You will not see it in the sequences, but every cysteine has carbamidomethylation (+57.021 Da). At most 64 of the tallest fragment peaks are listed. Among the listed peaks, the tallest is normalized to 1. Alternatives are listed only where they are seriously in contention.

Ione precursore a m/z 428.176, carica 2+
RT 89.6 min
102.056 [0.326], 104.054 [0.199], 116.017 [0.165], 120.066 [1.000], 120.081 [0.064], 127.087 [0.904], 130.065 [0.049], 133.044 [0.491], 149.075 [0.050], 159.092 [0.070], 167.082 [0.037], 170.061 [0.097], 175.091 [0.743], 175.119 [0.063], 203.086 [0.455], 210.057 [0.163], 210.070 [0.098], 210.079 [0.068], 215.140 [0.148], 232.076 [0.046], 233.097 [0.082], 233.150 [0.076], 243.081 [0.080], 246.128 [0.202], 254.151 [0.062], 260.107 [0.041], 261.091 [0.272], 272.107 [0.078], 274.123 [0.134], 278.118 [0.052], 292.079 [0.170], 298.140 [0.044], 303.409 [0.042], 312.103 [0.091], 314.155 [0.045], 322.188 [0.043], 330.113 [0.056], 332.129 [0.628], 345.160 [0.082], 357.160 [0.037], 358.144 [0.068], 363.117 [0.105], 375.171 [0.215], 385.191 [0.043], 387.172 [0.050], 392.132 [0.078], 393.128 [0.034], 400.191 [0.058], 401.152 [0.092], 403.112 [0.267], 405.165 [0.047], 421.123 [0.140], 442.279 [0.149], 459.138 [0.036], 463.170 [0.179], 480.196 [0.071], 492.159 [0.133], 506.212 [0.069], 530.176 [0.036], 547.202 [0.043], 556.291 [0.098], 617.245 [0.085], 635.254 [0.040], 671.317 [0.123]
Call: AMEMCLT
Confidence: 95%
Competing matches: none
Calculated mass: 854.3336 Da
Bonds covered: 5 of 6
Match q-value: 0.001
Protein match: Probable enoyl-CoA hydratase, mitochondrial (Echs1, Q7JR58)
Location: 193-199
Precursor neutral mass: 854.337 Da
Assignments: 120.066 is y1; 175.091 is a2; 332.129 is b3; 133.044 is imm. C(cam); 203.086 is b2; 102.056 is y1-H2O; 261.091 is internal ME; 403.112 is internal EMC-H2O; 375.171 is y3-H2O; 246.128 is internal CL-CO; 104.054 is imm. M; 463.170 is b4; 292.079 is internal MC; 215.140 is y2-H2O; 421.123 is internal EMC; 274.123 is internal CL; 233.097 is internal ME-CO; 243.081 is internal ME-H2O; 392.132 is internal MEM; 233.150 is y2; 506.212 is y4-H2O; 405.165 is internal MCL; 635.254 is y5-H2O

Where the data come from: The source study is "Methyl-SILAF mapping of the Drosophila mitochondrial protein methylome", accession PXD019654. The specimen is from Drosophila melanogaster. Cleaved with trypsin. The technique used to fragment the peptides was HCD.